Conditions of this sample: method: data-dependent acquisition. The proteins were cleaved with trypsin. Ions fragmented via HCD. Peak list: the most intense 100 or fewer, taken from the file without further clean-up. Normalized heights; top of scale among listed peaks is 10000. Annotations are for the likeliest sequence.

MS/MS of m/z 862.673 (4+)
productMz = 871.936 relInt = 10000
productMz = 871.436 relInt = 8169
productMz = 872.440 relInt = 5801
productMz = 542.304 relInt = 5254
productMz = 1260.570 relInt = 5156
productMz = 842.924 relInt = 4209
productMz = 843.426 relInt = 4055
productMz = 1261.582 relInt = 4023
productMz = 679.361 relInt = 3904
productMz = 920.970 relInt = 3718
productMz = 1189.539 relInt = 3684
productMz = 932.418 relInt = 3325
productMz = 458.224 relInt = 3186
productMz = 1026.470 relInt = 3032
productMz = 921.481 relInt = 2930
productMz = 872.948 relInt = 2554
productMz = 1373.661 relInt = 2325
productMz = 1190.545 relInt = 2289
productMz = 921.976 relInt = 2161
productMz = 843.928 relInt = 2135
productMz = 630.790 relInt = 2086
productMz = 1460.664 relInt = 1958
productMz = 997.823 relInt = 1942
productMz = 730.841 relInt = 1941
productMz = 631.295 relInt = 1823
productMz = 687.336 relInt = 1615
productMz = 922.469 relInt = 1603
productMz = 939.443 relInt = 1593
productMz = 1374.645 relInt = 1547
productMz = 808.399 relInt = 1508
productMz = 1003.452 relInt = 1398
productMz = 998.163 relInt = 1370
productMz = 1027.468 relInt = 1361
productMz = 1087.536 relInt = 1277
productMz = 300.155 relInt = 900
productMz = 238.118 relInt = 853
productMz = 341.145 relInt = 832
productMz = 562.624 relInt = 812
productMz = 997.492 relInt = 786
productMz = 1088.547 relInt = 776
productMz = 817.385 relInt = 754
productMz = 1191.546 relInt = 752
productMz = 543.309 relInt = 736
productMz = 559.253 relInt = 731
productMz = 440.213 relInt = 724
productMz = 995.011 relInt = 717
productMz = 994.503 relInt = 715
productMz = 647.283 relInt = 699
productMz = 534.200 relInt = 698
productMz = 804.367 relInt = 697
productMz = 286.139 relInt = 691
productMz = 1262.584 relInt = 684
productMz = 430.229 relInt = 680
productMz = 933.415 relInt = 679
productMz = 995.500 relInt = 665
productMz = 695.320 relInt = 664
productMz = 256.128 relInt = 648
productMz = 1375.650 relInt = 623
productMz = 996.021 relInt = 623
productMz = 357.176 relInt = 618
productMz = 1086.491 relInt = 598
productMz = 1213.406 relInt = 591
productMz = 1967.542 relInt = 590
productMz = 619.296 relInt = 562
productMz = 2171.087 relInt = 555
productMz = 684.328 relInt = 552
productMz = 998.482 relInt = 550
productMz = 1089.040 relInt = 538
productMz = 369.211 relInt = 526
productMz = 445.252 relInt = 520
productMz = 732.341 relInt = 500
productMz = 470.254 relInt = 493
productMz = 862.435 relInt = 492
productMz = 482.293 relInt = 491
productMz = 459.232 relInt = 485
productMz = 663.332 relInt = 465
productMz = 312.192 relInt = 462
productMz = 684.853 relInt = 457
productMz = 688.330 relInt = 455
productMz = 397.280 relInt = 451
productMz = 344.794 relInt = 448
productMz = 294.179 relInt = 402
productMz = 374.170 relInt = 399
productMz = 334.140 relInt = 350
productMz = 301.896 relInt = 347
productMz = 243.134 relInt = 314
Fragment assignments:
445.252: y5
542.304: y6 +P
679.361: y7 +H
808.399: y8 +E
939.443: y9 +M
1026.470: y10 +S
1189.539: y11 +Y
1260.570: y12 +A
630.790: y12++
1373.661: y13 +I
687.336: y13++
842.924: y16++ +PTL
871.436: y17++ +G
920.970: y18++ +V
994.503: y19++ +F
663.332: y19+++
1087.536: y21++ +DA
997.492: y27+++
300.155: b3 +AVE
357.176: b4 +G
458.224: b5 +T
695.320: b12++
1460.664: b13 +A
730.841: b13++
804.367: b14++ +F
440.213: b5-H2O
684.328: b7-H2O
1086.491: b10-H2O
2171.087: b20-NH3
430.229: a5
238.118: int GTP-H2O
256.128: int GTP
286.139: int K[Acetyl]D
294.179: int PTL-H2O
312.192: int PTL
334.140: int DAF
369.211: int GPTL
374.170: int PFE
534.200: int PFEC[Carbamidomethyl]
559.253: int C[Carbamidomethyl]LK[Acetyl]D
647.283: int PFEC[Carbamidomethyl]L
817.385: int PFEC[Carbamidomethyl]LK[Acetyl]
459.232: b5 isotope
543.309: y6 isotope
631.295: y12++ isotope
843.426: y16++ isotope
843.928: y16++ 2nd isotope
871.936: y17++ isotope
872.440: y17++ 2nd isotope
872.948: y17++ 3rd isotope
995.011: y19++ isotope
997.823: y27+++ isotope
998.163: y27+++ 2nd isotope
1027.468: y10 isotope
1190.545: y11 isotope
1191.546: y11 2nd isotope
1261.582: y12 isotope
1262.584: y12 2nd isotope
Best hit: AVEGTPFEC[Carbamidomethyl]LK[Acetyl]DAFVGPTLIAYSMEHPGAAAR
Chance of being right: 75%
Measured neutral mass: 3446.663 Da